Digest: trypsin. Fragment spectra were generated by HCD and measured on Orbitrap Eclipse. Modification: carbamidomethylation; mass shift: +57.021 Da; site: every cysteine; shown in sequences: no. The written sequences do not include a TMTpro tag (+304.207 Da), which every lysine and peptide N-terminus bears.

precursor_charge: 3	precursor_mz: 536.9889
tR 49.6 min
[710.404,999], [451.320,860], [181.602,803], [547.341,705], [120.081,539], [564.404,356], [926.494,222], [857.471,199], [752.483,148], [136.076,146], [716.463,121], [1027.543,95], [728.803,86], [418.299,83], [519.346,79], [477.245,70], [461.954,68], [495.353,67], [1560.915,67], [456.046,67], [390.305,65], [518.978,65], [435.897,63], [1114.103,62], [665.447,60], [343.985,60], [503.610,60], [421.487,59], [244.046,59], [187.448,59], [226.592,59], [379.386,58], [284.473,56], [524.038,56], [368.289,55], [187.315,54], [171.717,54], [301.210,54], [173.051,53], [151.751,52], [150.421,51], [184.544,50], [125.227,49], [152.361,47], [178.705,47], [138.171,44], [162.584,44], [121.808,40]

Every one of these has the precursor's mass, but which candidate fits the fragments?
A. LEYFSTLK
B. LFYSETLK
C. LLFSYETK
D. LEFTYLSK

Select A (LEYFSTLK). Tally of matched b and y ions: 8 for A, 4 for B, 2 for C and 3 for D.

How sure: high
Fragment annotation: 120.081 imm(F); 136.076 imm(Y); 390.305 a1; 418.299 b1; 451.320 y1; 519.346 a2; 547.341 b2; 564.404 y2; 665.447 y3; 710.404 b3; 752.483 y4; 857.471 b4; 926.494 b5-H2O; 1027.543 b6-H2O